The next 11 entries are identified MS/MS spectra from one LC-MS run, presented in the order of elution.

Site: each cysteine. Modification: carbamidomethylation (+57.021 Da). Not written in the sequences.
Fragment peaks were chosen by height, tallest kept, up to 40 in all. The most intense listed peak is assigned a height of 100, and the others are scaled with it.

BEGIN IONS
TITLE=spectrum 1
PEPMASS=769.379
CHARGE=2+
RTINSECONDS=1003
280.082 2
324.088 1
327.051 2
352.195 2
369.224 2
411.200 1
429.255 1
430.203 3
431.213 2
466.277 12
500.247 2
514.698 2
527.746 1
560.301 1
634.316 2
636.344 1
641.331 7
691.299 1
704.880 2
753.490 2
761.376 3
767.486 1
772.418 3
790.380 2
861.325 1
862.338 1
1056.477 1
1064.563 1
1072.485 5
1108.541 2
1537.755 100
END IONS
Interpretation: SRADQHFTEPPPR 0.90
Molecular formula: C66H100N22O21; Calculated monoisotopic mass: 1536.7433 Da; Protein: DNA topoisomerase 1 (topA, A0A0H3CA12); Residues whose order the peaks leave open: S1-D4, Q5-E9, P11-R13
Labelled peaks: [(352.195, "y3-NH3"), (369.224, "y3"), (430.203, "b4"), (466.277, "y4"), (527.746, "b9-H2O++"), (1072.485, "b9"), (1108.541, "y9"), (1537.755, "prec")]

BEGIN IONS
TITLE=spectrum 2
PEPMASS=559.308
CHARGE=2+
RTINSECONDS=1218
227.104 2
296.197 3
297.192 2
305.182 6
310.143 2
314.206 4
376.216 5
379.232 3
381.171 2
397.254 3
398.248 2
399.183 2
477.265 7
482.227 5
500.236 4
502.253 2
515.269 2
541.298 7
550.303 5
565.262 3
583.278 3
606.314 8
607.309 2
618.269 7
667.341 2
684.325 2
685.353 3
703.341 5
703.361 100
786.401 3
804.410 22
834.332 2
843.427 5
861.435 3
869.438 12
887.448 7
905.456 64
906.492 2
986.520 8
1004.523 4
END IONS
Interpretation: LVTTPETATGK 0.99
Molecular formula: C48H84N12O18; Calculated monoisotopic mass: 1116.6027 Da; Protein: Protease II PtrB (ptrB, A0A0H3C724); Residues whose order the peaks leave open: T9-K11
Labelled peaks: [(227.104, "int. PE"), (296.197, "b3-H2O"), (305.182, "y3"), (314.206, "b3"), (376.216, "y4"), (477.265, "y5"), (500.236, "int. PETAT"), (550.303, "prec-H2O++"), (606.314, "y6"), (685.353, "y7-H2O"), (703.361, "y7"), (786.401, "y8-H2O"), (804.410, "y8"), (887.448, "y9-H2O"), (905.456, "y9"), (986.520, "y10-H2O"), (1004.523, "y10")]

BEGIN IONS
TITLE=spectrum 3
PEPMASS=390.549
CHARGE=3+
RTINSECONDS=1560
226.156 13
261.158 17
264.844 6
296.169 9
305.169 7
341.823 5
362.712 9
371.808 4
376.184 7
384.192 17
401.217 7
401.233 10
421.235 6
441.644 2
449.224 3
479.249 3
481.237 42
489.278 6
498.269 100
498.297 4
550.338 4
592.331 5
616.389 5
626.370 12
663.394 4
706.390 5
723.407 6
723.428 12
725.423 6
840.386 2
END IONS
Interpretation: AFLDPKPPER 0.90
Molecular formula: C54H84N14O15; Calculated monoisotopic mass: 1168.6241 Da; Protein: Uncharacterized protein (CCNA_03673, A0A0H3CFL5); Residues whose order the peaks leave open: A1-D4, P8-R10
Labelled peaks: [(226.156, "int. PK"), (261.158, "int. FL"), (305.169, "y5-NH3++"), (376.184, "int. FLD"), (384.192, "y3-NH3"), (401.217, "y3"), (481.237, "y4-NH3"), (498.269, "y4"), (626.370, "y5"), (706.390, "y6-NH3"), (723.407, "y6")]

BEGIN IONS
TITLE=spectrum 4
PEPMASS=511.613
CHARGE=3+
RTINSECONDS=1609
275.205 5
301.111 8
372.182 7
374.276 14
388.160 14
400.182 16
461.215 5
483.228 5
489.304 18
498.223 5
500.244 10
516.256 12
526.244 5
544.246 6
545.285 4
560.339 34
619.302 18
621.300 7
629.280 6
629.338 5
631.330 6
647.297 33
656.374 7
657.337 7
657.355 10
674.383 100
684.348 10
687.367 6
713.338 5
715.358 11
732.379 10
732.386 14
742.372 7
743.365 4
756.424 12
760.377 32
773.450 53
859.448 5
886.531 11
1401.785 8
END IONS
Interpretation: MKNSWLVNADVKK 0.99
Molecular formula: C68H113N19O19S; Calculated monoisotopic mass: 1531.8181 Da; Protein: OmpW family outer membrane cation channel (ompW, A0A0H3C811); Residues whose order the peaks leave open: K2-S4
Labelled peaks: [(275.205, "y2"), (301.111, "int. NAD"), (372.182, "b6-NH3++"), (374.276, "y3"), (388.160, "int. NSW"), (400.182, "int. VNAD"), (461.215, "b4"), (489.304, "y4"), (516.256, "int. KNSW"), (560.339, "y5"), (619.302, "a5"), (621.300, "b11-NH3++"), (629.280, "b5-H2O"), (647.297, "b5"), (656.374, "y6-H2O"), (657.355, "y6-NH3"), (674.383, "y6"), (732.386, "a6"), (742.372, "b6-H2O"), (756.424, "y7-NH3"), (760.377, "b6"), (773.450, "y7"), (859.448, "b7"), (886.531, "y8"), (1401.785, "y12")]

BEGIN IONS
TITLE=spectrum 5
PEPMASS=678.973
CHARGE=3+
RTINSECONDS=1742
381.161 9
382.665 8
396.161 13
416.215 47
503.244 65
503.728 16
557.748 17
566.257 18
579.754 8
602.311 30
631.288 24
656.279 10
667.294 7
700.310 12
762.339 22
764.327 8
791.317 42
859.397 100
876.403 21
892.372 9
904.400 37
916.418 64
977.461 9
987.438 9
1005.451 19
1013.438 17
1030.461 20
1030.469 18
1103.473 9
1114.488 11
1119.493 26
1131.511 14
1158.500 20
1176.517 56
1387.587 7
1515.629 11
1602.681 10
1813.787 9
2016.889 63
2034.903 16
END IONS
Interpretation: MDRDICITNGPCVSPDGK 0.99
Molecular formula: C81H135N25O30S3; Calculated monoisotopic mass: 2033.8969 Da; Protein: D-xylonolactone lactonase (xylC, Q9A9Z1); Residues whose order the peaks leave open: M1-I5, P15-K18
Labelled peaks: [(396.161, "b6++"), (416.215, "y4"), (503.244, "y5"), (557.748, "y11-NH3++"), (566.257, "y11++"), (579.754, "b10-H2O++"), (602.311, "y6"), (631.288, "b5"), (762.339, "y7"), (791.317, "b6"), (859.397, "y8"), (876.403, "a7"), (904.400, "b7"), (916.418, "y9"), (987.438, "b8-H2O"), (1005.451, "b8"), (1013.438, "y10-NH3"), (1030.461, "y10"), (1114.488, "y11-NH3"), (1119.493, "b9"), (1131.511, "y11"), (1158.500, "b10-H2O"), (1176.517, "b10"), (1387.587, "y13-NH3"), (1515.629, "b13-NH3"), (1602.681, "b14-NH3"), (1813.787, "b16-H2O"), (2034.903, "prec")]

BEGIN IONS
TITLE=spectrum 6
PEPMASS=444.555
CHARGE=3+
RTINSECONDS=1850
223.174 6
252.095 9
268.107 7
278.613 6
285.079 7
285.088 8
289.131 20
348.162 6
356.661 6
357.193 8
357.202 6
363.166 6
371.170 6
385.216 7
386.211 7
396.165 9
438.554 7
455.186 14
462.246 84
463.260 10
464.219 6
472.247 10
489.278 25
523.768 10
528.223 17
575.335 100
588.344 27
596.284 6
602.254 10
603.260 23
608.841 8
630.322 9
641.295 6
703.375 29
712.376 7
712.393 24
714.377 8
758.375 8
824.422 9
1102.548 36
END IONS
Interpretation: QTGGEFHIGVMR 0.90
Molecular formula: C57H90N18O17S; Calculated monoisotopic mass: 1330.6452 Da; Protein: Tol-Pal system protein TolB (tolB, Q9A3H4); Residues whose order the peaks leave open: Q1-T2, G3-F6, V10-R12
Labelled peaks: [(289.131, "y2-NH3"), (438.554, "prec-H2O+++"), (455.186, "b5-H2O"), (462.246, "y4"), (464.219, "b9++"), (575.335, "y5"), (602.254, "b6-H2O"), (712.393, "y6"), (1102.548, "y10")]

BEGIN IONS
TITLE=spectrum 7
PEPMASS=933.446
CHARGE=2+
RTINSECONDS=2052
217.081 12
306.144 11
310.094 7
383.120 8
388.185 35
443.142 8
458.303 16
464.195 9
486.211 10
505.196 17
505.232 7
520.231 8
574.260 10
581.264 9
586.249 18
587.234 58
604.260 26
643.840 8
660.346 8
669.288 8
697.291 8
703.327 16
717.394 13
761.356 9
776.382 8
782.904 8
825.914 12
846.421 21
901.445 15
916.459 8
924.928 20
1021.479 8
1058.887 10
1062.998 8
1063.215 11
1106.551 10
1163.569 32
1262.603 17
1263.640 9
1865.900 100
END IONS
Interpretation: SESSNVVGM[Oxidation]IEGSDPTLK 0.90
Molecular formula: C76H128N20O32S; Calculated monoisotopic mass: 1864.8724 Da; Protein: Aminopeptidase (CCNA_02933, A0A0H3CBT6); Residues whose order the peaks leave open: S1-E2, S3-N5, M9-I10, S13-D14, P15-K18
Labelled peaks: [(217.081, "b2"), (388.185, "int. SSNV"), (458.303, "y4"), (505.196, "b5"), (586.249, "b6-H2O"), (587.234, "b6-NH3"), (604.260, "b6"), (660.346, "y6"), (703.327, "b7"), (717.394, "y7"), (846.421, "y8"), (901.445, "prec-CH4SO++"), (924.928, "prec-NH3++"), (1106.551, "y10"), (1163.569, "y11"), (1865.900, "prec")]

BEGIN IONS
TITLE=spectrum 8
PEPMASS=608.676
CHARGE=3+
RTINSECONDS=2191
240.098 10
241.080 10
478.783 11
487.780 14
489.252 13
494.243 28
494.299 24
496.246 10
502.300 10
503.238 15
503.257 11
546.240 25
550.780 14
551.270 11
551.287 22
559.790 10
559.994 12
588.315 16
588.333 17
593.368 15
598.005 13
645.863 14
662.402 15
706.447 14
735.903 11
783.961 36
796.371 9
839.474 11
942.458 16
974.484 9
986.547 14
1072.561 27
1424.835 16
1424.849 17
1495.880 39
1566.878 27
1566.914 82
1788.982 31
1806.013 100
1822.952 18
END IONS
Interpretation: EQAATRPNHLLVSFLK 0.99
Molecular formula: C82H134N24O23; Calculated monoisotopic mass: 1823.0054 Da; Protein: DUF1697 domain-containing protein (CCNA_02193, A0A0H3C982); Residues whose order the peaks leave open: E1-Q2, R6-L10, S13-K16
Labelled peaks: [(240.098, "b2-H2O"), (241.080, "b2-NH3"), (494.243, "b9-H2O++"), (494.299, "y4"), (550.780, "b10-H2O++"), (551.270, "b10-NH3++"), (559.790, "b10++"), (593.368, "y5"), (662.402, "y11++"), (706.447, "y6"), (783.961, "y14++"), (839.474, "y15-NH3++"), (1424.835, "y12"), (1495.880, "y13"), (1566.914, "y14")]

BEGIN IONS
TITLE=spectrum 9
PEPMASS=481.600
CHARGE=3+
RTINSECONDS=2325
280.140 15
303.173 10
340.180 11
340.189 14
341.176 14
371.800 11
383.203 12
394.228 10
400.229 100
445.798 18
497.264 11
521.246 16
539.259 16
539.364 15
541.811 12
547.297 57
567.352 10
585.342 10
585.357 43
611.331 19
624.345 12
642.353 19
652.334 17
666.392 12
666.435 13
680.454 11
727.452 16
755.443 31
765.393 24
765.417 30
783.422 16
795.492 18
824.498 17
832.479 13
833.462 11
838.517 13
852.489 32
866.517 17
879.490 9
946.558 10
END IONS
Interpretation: AFAAHLATLFPGAR 0.90
Molecular formula: C68H103N19O16; Calculated monoisotopic mass: 1441.7830 Da; Protein: Cytosolic protein (CCNA_01219, A0A0H3C6T2); Residues whose order the peaks leave open: A1-A4, H5-L6, A7-T8, G12-R14
Labelled peaks: [(280.140, "int. AAH"), (303.173, "y3"), (383.203, "y4-NH3"), (400.229, "y4"), (541.811, "y10++"), (547.297, "y5"), (611.331, "b6"), (765.393, "b8-H2O"), (783.422, "b8"), (832.479, "y8")]

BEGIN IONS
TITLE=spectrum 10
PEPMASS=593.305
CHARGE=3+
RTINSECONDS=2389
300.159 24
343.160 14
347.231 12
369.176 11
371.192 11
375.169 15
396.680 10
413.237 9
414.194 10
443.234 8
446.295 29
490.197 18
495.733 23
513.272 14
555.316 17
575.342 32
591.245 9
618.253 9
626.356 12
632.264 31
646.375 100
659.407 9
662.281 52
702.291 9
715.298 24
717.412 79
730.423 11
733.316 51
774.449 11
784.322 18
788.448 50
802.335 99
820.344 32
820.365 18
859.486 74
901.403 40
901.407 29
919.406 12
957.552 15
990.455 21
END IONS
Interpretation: TPNYDAASVAAAAEVLSK 0.99
Molecular formula: C77H124N20O28; Calculated monoisotopic mass: 1776.8894 Da; Protein: Phospho-2-dehydro-3-deoxyheptonate aldolase (CCNA_01463, A0A0H3C6M7); Residues whose order the peaks leave open: T1-D5, L16-K18
Labelled peaks: [(343.160, "int. AAAE"), (347.231, "y3"), (371.192, "int. AAEV"), (413.237, "int. AEVL"), (446.295, "y4"), (575.342, "y5"), (591.245, "b5"), (632.264, "int. PNYDAA"), (646.375, "y6"), (662.281, "b6"), (715.298, "b7-H2O"), (717.412, "y7"), (733.316, "b7"), (788.448, "y8"), (802.335, "b8-H2O"), (820.344, "b8"), (859.486, "y9"), (901.407, "b9-H2O"), (919.406, "b9"), (990.455, "b10")]

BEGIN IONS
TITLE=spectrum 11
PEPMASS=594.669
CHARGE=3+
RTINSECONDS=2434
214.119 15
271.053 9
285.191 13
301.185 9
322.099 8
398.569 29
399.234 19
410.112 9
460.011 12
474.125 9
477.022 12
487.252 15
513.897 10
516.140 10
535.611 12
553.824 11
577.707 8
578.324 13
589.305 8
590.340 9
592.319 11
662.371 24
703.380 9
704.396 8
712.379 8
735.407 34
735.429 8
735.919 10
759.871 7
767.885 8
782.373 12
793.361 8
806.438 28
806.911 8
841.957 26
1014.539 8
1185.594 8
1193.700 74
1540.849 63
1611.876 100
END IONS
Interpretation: VAAAFEPPLRDLVEVR 0.90
Molecular formula: C81H132N22O23; Calculated monoisotopic mass: 1780.9836 Da; Protein: Nucleotidyltransferase family protein (CCNA_03330, A0A0H3CBB4); Residues whose order the peaks leave open: F5-E6, P7-R16
Labelled peaks: [(214.119, "int. AAA"), (589.305, "b6"), (735.407, "y12++"), (806.438, "y14++"), (841.957, "y15++"), (1193.700, "y10"), (1540.849, "y13"), (1611.876, "y14")]

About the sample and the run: Sample from Caulobacter vibrioides NA1000. Sample conditions: strain: NA1000; material: whole cells. Proteins were cut into peptides with trypsin. The instrument was timsTOF Pro.